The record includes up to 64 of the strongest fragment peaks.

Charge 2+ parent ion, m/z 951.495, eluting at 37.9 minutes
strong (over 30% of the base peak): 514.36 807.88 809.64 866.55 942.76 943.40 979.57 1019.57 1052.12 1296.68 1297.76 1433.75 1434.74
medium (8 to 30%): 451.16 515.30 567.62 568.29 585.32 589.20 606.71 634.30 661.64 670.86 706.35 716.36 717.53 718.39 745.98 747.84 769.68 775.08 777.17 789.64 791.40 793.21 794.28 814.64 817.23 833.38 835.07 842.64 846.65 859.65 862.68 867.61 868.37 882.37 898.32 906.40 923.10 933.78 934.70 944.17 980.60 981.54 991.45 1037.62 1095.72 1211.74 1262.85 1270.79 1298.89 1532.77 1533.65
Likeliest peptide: QAAVVHSDDLPALAPQNR
Est. probability: 0.99
Alternative assignments: n/a
Formula: C81H132N26O27
Matched intensity: 42%
Backbone bonds with an ion: 7 of 17
Stretches of unproven order: Q1-V4, S7-D9, P11-L13, P15-R18
Identified fragments: y4 (514.36) | y5 (585.32) | y8 (866.55) | y9 (979.57) | y12 (1296.68) | y13 (1433.75) | y13++ (717.53) | y14 (1532.77) | y5-NH3 (568.29) | b8-NH3 (791.40) | b9-NH3 (906.40) | precursor-H2O++ (942.76) | precursor-NH3++ (943.40) | y4 isotope (515.30) | y8 isotope (867.61) | y9 isotope (980.60) | y13 isotope (1434.74)

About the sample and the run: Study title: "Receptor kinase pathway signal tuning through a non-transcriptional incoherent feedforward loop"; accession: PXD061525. Sample organism: Arabidopsis thaliana. Sample details: treatment: CLE45 peptide; material: roots; dose: 20 nM; time: 3 h treatment; extract: anti-GFP immunoprecipitate, gel lane 15-250 kDa. The peptides result from digestion with trypsin. The instrument used was Orbitrap Fusion. Fragment tolerance: 0.5 m/z.